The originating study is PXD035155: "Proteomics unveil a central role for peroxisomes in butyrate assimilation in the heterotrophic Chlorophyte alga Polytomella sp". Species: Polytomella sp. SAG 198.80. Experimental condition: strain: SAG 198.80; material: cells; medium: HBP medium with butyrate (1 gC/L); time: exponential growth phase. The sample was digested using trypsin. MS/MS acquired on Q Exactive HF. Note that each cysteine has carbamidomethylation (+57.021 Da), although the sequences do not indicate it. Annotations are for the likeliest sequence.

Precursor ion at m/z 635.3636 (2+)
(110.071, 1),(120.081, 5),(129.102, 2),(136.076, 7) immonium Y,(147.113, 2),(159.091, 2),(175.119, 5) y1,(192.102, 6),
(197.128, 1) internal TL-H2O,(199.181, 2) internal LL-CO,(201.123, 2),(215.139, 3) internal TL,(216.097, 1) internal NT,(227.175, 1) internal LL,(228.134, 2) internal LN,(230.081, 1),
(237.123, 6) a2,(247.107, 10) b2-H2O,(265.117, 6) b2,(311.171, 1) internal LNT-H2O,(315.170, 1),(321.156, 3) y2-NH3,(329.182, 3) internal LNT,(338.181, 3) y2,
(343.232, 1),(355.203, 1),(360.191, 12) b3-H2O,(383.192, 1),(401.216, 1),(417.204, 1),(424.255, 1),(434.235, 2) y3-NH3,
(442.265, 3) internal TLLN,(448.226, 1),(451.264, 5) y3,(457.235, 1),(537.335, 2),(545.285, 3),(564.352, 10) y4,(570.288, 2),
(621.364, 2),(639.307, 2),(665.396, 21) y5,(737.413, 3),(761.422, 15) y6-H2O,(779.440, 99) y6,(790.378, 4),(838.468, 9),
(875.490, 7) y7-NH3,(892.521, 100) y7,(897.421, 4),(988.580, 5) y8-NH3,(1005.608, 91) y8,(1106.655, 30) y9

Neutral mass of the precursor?
With 1.00728 as the proton mass, (m/z − 1.00728) × 2 = 1268.713 Da.

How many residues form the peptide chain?
The peptide has 10 residues.

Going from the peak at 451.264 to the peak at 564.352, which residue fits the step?
The gap equals 113.088 and corresponds to leucine or isoleucine (L/I), which has a residue mass of 113.084.

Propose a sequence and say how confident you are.
YTLLNTIIYR [almost certain]

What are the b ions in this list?
b2.

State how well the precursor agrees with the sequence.
The theoretical value, m/z 635.3637, yields a relative error of -0.2 ppm.

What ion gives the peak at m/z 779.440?
m/z 779.440 corresponds to y6, i.e. the last 6 residues (NTIIYR), charge 1+.

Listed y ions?
y1, y2, y3, y4, y5, y6, y7, y8 and y9.